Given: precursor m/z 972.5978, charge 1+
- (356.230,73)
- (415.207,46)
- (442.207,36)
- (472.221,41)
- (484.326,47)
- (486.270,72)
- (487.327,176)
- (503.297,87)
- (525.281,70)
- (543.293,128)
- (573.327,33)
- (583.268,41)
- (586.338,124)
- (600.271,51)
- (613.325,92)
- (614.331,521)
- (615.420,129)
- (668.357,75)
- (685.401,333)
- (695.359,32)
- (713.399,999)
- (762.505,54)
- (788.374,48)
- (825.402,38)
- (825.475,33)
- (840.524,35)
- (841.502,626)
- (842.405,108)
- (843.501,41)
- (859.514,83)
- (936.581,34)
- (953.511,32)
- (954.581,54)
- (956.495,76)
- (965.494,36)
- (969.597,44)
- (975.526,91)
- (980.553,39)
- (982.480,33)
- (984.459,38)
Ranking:
1) (pyro)-QVFKGAVKI: firm
Elemental formula: C47H77N11O11
Calculated mass: 971.5804 Da
Cleavages seen: 6 of 8
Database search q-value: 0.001
Source protein: Squalene synthase (FDFT1, P37268)
Residues: 308-316
Species: Homo sapiens
Neutral mass: 971.591 Da
Residues the ladder does not order: Q1-F3
Marked peaks:
- (356.230,73) KGAV internal
- (415.207,46) none
- (442.207,36) none
- (472.221,41) none
- (484.326,47) none
- (486.270,72) b4
- (487.327,176) y5
- (503.297,87) none
- (525.281,70) b5-H2O
- (543.293,128) b5
- (573.327,33) none
- (583.268,41) none
- (586.338,124) a6
- (600.271,51) none
- (613.325,92) none
- (614.331,521) b6
- (615.420,129) y6
- (668.357,75) none
- (685.401,333) a7
- (695.359,32) none
- (713.399,999) b7
- (762.505,54) none
- (788.374,48) none
- (825.402,38) none
- (825.475,33) none
- (840.524,35) none
- (841.502,626) b8
- (842.405,108) none
- (843.501,41) none
- (859.514,83) none
- (936.581,34) none
- (953.511,32) none
- (954.581,54) parent-H2O
- (956.495,76) none
- (965.494,36) none
- (969.597,44) none
- (975.526,91) none
- (980.553,39) none
- (982.480,33) none
- (984.459,38) none

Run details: The sample was prepared from Homo sapiens. Conditions of this sample: material: pancreatic islets; clinical group: non-diabetic donor; treatment: none (untreated); extract: HLA class I-bound peptides (W6/32 immunoprecipitation). Undigested sample; no protease applied. Acquisition instrument: timsTOF SCP.